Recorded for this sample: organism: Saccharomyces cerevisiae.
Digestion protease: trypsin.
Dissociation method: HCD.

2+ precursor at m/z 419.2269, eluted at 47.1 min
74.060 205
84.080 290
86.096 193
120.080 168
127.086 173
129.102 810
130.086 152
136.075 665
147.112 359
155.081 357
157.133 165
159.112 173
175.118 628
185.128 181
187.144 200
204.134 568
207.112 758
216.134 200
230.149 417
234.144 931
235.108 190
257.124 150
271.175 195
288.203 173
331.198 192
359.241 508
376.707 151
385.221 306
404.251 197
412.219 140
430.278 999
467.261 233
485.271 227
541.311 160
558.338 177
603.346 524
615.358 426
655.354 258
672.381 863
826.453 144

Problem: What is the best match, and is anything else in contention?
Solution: {"AYAQGISK": "confident"}

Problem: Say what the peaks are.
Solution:
* 84.080 = imm K-17
* 86.096 = imm L/I
* 129.102 = y1-18
* 130.086 = y1-17
* 136.075 = imm Y
* 147.112 = y1
* 207.112 = a2
* 216.134 = y2-18
* 234.144 = y2
* 235.108 = b2
* 257.124 = int AQG
* 404.251 = y4
* 603.346 = y6

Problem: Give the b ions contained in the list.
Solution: b2.

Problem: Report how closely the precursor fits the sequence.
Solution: Expected m/z 419.2269; deviation 0.0 ppm.

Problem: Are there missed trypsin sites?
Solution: No, none.

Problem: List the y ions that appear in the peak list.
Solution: y1, y2, y4 and y6.